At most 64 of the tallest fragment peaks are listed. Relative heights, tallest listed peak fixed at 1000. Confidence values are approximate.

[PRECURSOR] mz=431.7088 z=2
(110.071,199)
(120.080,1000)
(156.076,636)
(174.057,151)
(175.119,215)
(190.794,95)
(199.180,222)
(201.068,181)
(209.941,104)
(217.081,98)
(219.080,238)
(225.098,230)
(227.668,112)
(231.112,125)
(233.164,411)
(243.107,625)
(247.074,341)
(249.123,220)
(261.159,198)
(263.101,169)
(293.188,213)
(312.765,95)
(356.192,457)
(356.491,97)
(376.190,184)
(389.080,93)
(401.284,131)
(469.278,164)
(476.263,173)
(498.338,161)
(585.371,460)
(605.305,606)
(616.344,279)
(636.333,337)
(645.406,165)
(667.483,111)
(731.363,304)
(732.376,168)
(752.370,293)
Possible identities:
1. MDFILSH | very high
Modifications: none | Bonds covered: 6 of 6 | Protein: UDP-glucose:glycoprotein glucosyltransferase 1 (UGGT1, Q9NYU2) | Location: 870-876 | Taxon: Homo sapiens | Precursor neutral mass: 861.403 Da | Order taken from the database: none
Identified fragments: 156.08 -> y1 | 243.11 -> y2 | 356.19 -> y3 | 469.28 -> y4 | 616.34 -> y5 | 731.36 -> y6 | 247.07 -> b2 | 225.10 -> y2-H2O | 219.08 -> a2 | 233.16 -> internal FI-CO | 261.16 -> internal FI | 263.10 -> internal DF | 110.07 -> Imm-H | 120.08 -> Imm-F

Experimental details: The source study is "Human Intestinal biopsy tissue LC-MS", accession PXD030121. Sampled organism(s): Homo sapiens. The sample: material: colon biopsy tissue; clinical group: severe ulcerative colitis; treatment: none (no infliximab history). The digestion used trypsin. MS/MS on Orbitrap Exploris 480, fragmentation by HCD.